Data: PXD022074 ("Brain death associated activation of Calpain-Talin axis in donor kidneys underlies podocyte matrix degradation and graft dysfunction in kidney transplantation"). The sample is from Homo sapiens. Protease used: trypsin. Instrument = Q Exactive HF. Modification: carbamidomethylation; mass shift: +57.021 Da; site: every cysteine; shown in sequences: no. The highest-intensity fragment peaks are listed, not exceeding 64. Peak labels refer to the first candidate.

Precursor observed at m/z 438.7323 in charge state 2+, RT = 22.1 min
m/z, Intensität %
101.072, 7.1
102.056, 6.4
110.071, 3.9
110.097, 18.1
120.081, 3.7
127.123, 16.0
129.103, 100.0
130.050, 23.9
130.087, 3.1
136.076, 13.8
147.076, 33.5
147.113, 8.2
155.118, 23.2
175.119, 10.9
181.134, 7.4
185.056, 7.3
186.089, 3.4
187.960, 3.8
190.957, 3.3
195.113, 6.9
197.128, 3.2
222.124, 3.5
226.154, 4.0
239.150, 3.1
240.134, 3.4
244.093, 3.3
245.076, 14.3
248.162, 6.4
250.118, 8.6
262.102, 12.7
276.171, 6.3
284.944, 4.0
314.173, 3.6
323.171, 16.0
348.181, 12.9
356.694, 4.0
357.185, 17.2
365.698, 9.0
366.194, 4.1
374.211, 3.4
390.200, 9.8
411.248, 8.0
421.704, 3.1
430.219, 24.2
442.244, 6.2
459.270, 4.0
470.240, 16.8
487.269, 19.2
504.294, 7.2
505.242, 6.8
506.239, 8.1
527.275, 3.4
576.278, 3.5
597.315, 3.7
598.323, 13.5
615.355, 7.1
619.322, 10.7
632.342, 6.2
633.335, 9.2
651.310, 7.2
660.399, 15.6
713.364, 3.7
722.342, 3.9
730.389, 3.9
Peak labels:
147.076 → y1
262.102 → y2
390.200 → y3
651.310 → y5
722.342 → y6
155.118 → b1
226.154 → b2
487.269 → b4
615.355 → b5
730.389 → b6
365.698 → b6++
130.050 → y1-NH3
244.093 → y2-H2O
245.076 → y2-NH3
323.171 → b3-NH3
470.240 → b4-NH3
713.364 → b6-NH3
356.694 → b6-H2O++
357.185 → b6-NH3++
127.123 → a1
459.270 → a4
430.219 → parent-NH3++
186.089 → internal AN
276.171 → internal FK
505.242 → internal NFKD
101.072 → immonium Q
120.081 → immonium F
Potential peptides:
#1 (+26.02)-KANFKDQ	85%
Mods: an acetaldehyde adduct on the N-terminus
Calculated mass: 875.4501 Da
Precursor error: -0.1 ppm
Matched intensity: 47%
Backbone bonds with an ion: 5 of 6
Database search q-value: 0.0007
From protein: Enoyl-CoA hydratase, mitochondrial (ECHS1, P30084)
Residues: 284-290
Protein's organism: Homo sapiens
Order taken from the database: N3-F4